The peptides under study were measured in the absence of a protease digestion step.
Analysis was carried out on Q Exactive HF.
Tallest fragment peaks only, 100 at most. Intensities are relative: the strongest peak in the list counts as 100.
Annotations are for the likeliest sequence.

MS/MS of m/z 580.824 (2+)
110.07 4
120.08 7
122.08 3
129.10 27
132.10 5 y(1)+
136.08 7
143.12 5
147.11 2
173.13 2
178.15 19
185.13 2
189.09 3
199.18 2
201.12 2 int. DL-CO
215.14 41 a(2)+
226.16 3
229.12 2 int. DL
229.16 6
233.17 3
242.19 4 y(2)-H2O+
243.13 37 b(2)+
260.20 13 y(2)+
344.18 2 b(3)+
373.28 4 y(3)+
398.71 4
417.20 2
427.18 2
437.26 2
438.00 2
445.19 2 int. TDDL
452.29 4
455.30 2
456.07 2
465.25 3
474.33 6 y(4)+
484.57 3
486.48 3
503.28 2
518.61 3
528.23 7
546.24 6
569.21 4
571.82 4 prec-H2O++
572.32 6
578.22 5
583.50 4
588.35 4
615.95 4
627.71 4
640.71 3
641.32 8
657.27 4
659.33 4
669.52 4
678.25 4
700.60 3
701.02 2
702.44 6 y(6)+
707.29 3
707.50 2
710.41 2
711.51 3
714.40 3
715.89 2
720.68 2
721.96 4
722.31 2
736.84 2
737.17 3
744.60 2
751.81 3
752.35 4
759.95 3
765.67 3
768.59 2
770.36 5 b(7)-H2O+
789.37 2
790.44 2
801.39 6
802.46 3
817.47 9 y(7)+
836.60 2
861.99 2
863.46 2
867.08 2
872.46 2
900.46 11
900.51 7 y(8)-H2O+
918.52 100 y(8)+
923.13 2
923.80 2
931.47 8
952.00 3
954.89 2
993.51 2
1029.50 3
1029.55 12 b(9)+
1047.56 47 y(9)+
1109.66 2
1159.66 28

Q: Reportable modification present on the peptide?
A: Modifications to report: none.

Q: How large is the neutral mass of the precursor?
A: It is 1159.633 Da, since (m/z − 1.00728) × 2 gives that value.

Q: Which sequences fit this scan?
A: IETDDLTIKL
Probability: 99%
Next best: none